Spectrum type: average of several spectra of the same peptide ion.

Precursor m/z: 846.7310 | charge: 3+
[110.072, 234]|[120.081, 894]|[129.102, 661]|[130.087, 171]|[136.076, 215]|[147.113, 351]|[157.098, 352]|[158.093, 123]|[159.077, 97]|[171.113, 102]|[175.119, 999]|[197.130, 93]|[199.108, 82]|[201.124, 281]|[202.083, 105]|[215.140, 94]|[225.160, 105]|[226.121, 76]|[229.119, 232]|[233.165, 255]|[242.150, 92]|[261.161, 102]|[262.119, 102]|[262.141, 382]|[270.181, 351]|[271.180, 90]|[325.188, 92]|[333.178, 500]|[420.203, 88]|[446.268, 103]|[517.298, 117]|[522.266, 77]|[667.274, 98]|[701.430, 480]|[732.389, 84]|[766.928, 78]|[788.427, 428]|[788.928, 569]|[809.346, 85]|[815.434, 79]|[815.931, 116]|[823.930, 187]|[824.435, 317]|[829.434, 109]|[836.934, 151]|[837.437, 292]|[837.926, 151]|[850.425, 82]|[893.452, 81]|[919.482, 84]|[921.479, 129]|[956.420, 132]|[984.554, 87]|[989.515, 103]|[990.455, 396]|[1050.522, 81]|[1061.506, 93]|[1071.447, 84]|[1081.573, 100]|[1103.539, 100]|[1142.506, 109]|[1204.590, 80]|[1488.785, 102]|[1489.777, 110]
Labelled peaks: y1 +K 147.113; y2 +D 262.141; y3 +A 333.178; y4 +I 446.268; y5 +A 517.298; y8 +AFN(deam) 850.425; y9 +A 921.479; y10 +E 1050.522; y20++ 1061.506; b2 +GV 157.098; b3 +L 270.181; b15++ 809.346; b21++ 1103.539; y1-NH3 130.087; a2 129.102; imm(H) 110.072; imm(F) 120.081; b3 isotope 271.180
Putative peptide: GVLFNSGEFN(deam)GLDHEAAFN(deam)AIADK
Certainty: leaning, 70%
Next best: GVLFN(deam)SGEFNGLDHEAAFN(deam)AIADK - doubtful, 15%
Positional isomers that this scan does not fully resolve.
Protein: Leucine--tRNA ligase (leuS, P07813); Species: Escherichia coli

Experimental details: This sample is of Escherichia coli origin. The peptide ions were fragmented by HCD.